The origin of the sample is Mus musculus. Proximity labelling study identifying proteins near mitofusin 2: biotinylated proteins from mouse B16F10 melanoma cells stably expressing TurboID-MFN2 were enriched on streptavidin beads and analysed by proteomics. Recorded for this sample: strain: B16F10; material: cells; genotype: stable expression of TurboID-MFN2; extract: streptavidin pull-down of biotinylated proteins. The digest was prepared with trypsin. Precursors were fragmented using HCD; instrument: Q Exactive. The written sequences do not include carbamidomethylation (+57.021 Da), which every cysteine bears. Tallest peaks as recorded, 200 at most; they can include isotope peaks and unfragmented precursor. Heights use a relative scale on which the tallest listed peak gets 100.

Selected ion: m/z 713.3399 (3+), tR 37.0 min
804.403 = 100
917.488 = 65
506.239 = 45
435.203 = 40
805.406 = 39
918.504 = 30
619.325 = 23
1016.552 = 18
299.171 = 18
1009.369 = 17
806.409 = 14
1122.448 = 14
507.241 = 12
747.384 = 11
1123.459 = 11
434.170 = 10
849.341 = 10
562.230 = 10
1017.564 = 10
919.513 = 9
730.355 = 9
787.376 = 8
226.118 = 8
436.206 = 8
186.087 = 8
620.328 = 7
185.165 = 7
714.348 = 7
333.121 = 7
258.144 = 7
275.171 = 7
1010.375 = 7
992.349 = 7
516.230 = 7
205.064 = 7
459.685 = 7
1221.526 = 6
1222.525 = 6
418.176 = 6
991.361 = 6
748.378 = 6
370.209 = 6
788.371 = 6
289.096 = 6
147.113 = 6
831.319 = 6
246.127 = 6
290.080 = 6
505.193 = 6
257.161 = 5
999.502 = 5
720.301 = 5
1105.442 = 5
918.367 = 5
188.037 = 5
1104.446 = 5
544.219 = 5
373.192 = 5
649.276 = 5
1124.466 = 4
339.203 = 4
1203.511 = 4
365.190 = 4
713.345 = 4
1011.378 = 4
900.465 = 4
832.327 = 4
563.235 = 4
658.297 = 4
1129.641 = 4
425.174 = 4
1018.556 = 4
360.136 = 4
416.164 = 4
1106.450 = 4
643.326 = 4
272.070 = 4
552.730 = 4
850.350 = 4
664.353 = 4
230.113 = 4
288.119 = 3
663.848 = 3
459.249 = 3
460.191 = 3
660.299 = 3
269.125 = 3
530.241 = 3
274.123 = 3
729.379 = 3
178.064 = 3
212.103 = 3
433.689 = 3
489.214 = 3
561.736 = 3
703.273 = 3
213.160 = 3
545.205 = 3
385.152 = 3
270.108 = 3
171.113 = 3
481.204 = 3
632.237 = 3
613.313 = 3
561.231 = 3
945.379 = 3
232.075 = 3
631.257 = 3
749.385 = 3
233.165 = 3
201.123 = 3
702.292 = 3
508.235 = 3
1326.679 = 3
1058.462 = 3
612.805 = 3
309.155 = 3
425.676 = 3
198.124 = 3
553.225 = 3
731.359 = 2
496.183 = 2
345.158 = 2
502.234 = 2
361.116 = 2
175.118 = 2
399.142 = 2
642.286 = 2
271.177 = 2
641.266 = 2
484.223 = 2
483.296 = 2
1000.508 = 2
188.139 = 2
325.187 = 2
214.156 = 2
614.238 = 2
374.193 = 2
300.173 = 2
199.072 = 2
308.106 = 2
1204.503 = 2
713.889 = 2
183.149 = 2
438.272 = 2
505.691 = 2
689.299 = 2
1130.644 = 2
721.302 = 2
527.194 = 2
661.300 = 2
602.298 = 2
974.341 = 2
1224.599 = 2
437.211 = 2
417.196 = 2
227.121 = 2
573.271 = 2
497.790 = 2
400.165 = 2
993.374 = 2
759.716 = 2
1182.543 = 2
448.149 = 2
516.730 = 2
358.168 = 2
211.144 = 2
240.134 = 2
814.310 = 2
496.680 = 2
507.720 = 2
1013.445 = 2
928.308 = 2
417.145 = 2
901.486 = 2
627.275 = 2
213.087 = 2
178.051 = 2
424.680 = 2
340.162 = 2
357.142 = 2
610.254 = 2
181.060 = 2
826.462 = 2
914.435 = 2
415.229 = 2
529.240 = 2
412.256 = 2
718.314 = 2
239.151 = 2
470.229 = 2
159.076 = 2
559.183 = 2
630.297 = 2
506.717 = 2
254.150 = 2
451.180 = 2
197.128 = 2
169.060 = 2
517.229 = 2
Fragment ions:
147.113: y1 +K
275.171: y2 +Q
435.203: y3 +C
506.239: y4 +A
619.325: y5 +I
747.384: y6 +Q
804.403: y7 +G
917.488: y8 +I
459.249: y8^2
1016.552: y9 +V
1129.641: y10 +L
205.064: b2 +GM[Oxidation]
333.121: b3 +Q
434.170: b4 +T
562.230: b5 +Q
720.301: b7 +SA
849.341: b8 +E
1009.369: b9 +C
1122.448: b10 +L
1221.526: b11 +V
257.161: y2-H2O
258.144: y2-NH3
418.176: y3-NH3
489.214: y4-NH3
602.298: y5-NH3
730.355: y6-NH3
787.376: y7-NH3
900.465: y8-NH3
269.125: b3-CH4SO
416.164: b4-H2O
417.145: b4-NH3
544.219: b5-H2O
545.205: b5-NH3
631.257: b6-H2O
632.237: b6-NH3
702.292: b7-H2O
703.273: b7-NH3
945.379: b9-CH4SO
991.361: b9-H2O
992.349: b9-NH3
1058.462: b10-CH4SO
1104.446: b10-H2O
1203.511: b11-H2O
713.345: p^3
159.076: SA internal
171.113: IG internal
185.165: LV-CO internal
186.087: GQ internal
212.103: QT-H2O internal
213.160: LV internal
230.113: QT internal
232.075: AC internal
246.127: CL-CO internal
270.108: SAE-H2O internal
272.070: EC-H2O internal
274.123: CL internal
288.119: SAE internal
289.096: CQ internal
290.080: EC internal
299.171: IGQ internal
345.158: IAC internal
360.136: ACQ internal
361.116: AEC internal
370.209: GQIA internal
373.192: CLV internal
412.256: IGQI internal
448.149: SAEC internal
502.234: ECLV internal
300.173: IGQ internal isotope
374.193: CLV internal isotope
436.206: y3 isotope
437.211: y3 2nd isotope
507.241: y4 isotope
563.235: b5 isotope
620.328: y5 isotope
721.302: b7 isotope
731.359: y6-NH3 isotope
805.406: y7 isotope
806.409: y7 2nd isotope
850.350: b8 isotope
1010.375: b9 isotope
1011.378: b9 2nd isotope
1017.564: y9 isotope
1105.442: b10-H2O isotope
1106.450: b10-H2O 2nd isotope
1123.459: b10 isotope
1124.466: b10 2nd isotope
1130.644: y10 isotope
1222.525: b11 isotope
Proposed peptide: GM[Oxidation]QTQSAECLVIGQIACQK
Reliability: 99%
Formula: C86H148N26O31S3 | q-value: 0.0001 | From protein: Selenocysteine-specific elongation factor (Eefsec, Q9JHW4) | Residues: 108-126 | Measured neutral mass: 2136.998 Da | Order taken from the database: G1-M2, S6-A7